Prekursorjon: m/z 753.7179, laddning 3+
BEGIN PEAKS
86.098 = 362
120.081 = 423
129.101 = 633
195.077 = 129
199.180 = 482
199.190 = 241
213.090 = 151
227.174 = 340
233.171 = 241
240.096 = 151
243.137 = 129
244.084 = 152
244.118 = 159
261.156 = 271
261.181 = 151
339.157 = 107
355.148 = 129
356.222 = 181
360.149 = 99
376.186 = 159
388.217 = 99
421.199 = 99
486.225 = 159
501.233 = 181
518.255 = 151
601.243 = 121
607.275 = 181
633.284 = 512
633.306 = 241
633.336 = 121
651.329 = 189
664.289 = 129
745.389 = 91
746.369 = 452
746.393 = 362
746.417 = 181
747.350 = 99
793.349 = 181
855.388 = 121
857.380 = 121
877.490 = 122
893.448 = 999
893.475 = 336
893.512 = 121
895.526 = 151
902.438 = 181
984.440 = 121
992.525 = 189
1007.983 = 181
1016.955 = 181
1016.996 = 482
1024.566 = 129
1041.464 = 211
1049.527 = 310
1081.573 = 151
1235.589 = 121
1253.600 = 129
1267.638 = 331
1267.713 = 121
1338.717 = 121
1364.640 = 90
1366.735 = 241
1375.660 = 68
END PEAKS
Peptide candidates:
1) LLETFKYEGEGVFLDQENK, firm, 99%
Chemical formula: C103H155N23O34
Precursor mass error: +9.4 ppm
Intensity explained: 51%
Backbone bonds with an ion: 12 of 18
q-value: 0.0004
Organism: Helicobacter pylori
Identified fragments:
893.45 → y7
129.10 → y1-18
633.28 → y5
199.18 → a2
1017.00 → y17^2
746.37 → y6
120.08 → imm F
86.10 → imm L/I
227.17 → b2
1267.64 → b11
1049.53 → y9
261.16 → y2
356.22 → b3
501.23 → y4-17
1007.98 → y17-18^2
376.19 → internal FLD
518.26 → y4
1081.57 → b9
877.49 → b7-18
1235.59 → y11
1364.64 → y12

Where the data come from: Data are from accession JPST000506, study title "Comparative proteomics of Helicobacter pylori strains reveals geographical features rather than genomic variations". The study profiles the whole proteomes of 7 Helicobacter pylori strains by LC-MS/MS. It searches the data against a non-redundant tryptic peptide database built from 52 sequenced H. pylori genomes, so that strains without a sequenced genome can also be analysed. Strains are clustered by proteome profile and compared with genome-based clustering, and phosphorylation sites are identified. enzyme=trypsin.